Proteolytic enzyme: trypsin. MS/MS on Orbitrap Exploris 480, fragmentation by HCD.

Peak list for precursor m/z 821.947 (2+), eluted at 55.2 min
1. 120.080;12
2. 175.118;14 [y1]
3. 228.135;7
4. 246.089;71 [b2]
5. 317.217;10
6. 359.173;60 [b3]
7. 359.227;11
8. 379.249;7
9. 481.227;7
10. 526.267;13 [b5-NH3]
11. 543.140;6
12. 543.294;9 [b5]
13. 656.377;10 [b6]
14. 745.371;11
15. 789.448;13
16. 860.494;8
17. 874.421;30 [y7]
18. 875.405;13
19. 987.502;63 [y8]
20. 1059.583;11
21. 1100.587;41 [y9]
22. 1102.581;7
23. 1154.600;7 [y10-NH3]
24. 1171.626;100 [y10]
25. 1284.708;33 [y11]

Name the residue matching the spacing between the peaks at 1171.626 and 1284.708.
Peak-to-peak difference 113.082; matches leucine or isoleucine (L/I), residue mass 113.084.

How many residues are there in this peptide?
Residues: 14.

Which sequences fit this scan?
MNLIAILEQEEIAR
Confidence: very high